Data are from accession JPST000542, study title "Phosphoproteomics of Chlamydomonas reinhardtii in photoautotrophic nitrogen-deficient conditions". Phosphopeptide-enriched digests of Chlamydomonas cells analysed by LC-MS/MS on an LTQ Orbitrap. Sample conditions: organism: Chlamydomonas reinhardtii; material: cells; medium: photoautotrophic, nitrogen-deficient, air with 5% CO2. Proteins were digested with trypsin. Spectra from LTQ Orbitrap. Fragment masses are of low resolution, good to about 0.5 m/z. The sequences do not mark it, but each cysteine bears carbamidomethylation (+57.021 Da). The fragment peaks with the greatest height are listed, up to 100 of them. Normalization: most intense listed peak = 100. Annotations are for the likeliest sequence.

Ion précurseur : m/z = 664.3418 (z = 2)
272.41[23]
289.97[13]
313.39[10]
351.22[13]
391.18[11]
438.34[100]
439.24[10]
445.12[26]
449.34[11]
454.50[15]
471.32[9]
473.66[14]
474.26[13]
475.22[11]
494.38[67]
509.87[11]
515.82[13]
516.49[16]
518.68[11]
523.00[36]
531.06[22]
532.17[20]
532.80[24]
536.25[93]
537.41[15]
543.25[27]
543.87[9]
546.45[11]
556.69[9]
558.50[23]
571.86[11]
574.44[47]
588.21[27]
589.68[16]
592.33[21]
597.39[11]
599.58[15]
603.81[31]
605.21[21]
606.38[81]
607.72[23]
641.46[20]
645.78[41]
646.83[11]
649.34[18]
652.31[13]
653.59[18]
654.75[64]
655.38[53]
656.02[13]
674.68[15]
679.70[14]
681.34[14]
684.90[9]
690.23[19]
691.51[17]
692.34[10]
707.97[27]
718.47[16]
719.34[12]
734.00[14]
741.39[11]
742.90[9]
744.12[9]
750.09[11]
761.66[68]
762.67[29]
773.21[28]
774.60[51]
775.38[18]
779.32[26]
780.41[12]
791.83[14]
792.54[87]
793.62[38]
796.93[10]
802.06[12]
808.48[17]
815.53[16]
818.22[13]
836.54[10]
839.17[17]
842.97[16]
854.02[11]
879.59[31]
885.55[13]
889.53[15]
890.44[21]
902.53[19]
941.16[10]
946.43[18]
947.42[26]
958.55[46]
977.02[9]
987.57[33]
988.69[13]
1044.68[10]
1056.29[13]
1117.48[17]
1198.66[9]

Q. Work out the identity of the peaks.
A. 438.34: b5, 439.24: y3, 494.38: y9++, 523.00: y10++, 536.25: y4, 655.38: prec-H2O++, 692.34: y6, 792.54: b9 or y8-H3PO4, 889.53: b10 or y9-H3PO4, 890.44: y8, 958.55: b11-H3PO4, 987.57: y9, 988.69: y9 iso1, 1044.68: y10

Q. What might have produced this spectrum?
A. LGLGPPTGVPS[Phospho]PR [confident, 99%]